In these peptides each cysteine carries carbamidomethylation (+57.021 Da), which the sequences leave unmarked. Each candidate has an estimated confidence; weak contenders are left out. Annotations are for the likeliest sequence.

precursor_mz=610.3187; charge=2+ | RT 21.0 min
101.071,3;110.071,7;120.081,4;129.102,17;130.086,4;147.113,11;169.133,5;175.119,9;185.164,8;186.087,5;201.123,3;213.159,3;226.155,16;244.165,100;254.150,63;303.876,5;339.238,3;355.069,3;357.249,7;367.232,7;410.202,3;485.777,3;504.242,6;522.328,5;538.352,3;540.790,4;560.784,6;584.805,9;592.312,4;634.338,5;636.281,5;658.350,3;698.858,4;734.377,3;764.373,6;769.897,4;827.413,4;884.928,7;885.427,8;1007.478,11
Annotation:
- 147.11: y1
- 636.28: y6
- 764.37: y7
- 1007.48: y9
- 504.24: y9^2
- 560.78: y10^2
- 213.16: b2
- 129.10: y1-H2O
- 130.09: y1-NH3
- 185.16: a2
Ranked matches:
* VLGWKDGESTK - 0.99
Mods: none; Matched intensity: 20%; Bonds covered: 5 of 10; Residues whose order the peaks leave open: G3-W4, D6-T10

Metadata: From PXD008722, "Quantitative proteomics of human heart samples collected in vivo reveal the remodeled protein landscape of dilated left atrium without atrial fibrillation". Biological source: Homo sapiens. The sample: material: right atrium biopsy; clinical group: mitral valve regurgitation; fraction: 11. Proteolysis was carried out with trypsin. MS/MS on Q Exactive, fragmentation by HCD.